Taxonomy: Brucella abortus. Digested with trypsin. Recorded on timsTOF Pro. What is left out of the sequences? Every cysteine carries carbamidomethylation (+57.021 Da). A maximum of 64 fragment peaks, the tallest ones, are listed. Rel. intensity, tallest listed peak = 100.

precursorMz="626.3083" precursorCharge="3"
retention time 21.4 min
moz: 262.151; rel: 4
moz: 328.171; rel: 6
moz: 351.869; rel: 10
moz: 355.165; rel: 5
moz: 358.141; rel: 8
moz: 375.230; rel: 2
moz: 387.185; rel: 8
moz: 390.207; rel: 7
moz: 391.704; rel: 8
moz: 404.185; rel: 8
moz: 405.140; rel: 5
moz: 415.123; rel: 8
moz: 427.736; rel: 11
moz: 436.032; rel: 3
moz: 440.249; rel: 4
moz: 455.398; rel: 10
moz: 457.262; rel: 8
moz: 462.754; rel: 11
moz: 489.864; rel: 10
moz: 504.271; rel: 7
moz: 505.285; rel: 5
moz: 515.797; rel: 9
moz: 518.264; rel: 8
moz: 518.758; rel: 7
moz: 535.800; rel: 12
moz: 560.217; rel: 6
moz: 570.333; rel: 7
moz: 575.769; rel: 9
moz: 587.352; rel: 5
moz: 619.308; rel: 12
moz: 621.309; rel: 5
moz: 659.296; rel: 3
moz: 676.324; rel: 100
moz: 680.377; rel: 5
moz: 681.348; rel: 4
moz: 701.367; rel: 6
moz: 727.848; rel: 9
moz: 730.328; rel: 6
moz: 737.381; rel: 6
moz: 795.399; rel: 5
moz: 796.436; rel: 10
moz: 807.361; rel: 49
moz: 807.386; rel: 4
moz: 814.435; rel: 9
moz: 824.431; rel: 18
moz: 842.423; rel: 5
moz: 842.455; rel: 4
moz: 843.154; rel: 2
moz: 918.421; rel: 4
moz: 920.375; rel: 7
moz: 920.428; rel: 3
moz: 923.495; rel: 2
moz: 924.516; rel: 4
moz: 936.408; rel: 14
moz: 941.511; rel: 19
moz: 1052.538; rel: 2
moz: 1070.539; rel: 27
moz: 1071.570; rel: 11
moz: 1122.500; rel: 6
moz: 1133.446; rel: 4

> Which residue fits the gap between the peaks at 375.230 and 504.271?
The distance between the peaks is 129.041, which fits the residue mass of glutamate (E), 129.043.

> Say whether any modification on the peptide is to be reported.
No modification to report.

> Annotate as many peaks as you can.
262.151 y2 +SR, 375.230 y3 +I, 504.271 y4 +E, 619.308 y5 +D, 676.324 y6 +G, 807.361 y7 +M, 404.185 y7^2+, 936.408 y8 +E, 1122.500 y10 +SV, 570.333 b5, 842.423 b8 +QGS, 941.511 b9 +V, 1070.539 b10 +E, 659.296 y6-17, 680.377 b6-18, 681.348 b6-17, 737.381 b7-18, 824.431 b8-18, 923.495 b9-18, 1052.538 b10-18, 814.435 a8

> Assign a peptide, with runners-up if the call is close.
1) KLAQEQGSVEMGDEISR (high)

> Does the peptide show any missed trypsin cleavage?
The enzyme failed to cut after K1, giving a count of 1.

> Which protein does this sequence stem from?
Acetyl-coenzyme A carboxylase carboxyl transferase subunit alpha (accA, Q57AM5), residues 23 to 39.

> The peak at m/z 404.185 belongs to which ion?
The peak at m/z 404.185 belongs to y7^2+, i.e. the last 7 residues (MGDEISR), charge 2+.

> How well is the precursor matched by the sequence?
Using the theoretical m/z of 626.3072, one obtains an error of +1.8 ppm.